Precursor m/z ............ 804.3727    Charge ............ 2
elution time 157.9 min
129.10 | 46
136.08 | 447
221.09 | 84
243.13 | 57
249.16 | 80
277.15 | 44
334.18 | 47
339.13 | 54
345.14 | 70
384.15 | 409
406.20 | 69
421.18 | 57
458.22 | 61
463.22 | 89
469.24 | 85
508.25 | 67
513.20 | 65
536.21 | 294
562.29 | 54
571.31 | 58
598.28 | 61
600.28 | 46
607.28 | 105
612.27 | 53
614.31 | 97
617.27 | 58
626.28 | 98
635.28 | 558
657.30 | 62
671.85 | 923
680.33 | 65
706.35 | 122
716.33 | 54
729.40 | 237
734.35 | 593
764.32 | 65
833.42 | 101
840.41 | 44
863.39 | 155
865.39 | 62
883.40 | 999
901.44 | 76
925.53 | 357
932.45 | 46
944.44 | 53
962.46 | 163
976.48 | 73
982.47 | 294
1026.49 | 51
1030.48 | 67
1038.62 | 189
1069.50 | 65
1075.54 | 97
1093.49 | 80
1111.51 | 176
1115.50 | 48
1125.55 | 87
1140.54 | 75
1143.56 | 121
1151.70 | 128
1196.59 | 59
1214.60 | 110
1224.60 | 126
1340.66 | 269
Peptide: YGYIEVPEGHDVVM - 0.99
PTMs: none
Molecular formula: C73H106N16O23S
Calculated mass: 1606.7337 Da
Share of listed intensity explained: 42%
From protein: Ketol-acid reductoisomerase (NADP(+)) (ilvC, A0A2X0VPQ1)
Taxon: Schaalia odontolytica
Observed mass: 1606.731 Da
Order taken from the database: Y1-G2, P7-E8, D11-M14
Peak assignments: 136.08 imm. Y, 221.09 b2, 334.18 int(GYI), 384.15 b3, 406.20 int(YIE), 421.18 int(PEGH), 463.22 y4, 536.21 int(PEGHD), 598.28 a5, 600.28 y5, 626.28 b5, 635.28 int(PEGHDV), 657.30 y6, 865.39 y8-H2O, 883.40 y8, 982.47 y9, 1093.49 y10-H2O, 1111.51 y10, 1224.60 y11

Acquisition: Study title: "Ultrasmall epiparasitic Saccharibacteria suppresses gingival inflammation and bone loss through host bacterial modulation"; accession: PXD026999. The sample material stems from Schaalia odontolytica. Experimental condition: material: cell wall; medium: brain heart infusion (BHI) broth; time: 24 h growth; extract: mutanolysin-released cell wall proteins. Peptides were generated by digestion with trypsin. The instrument was Orbitrap Fusion.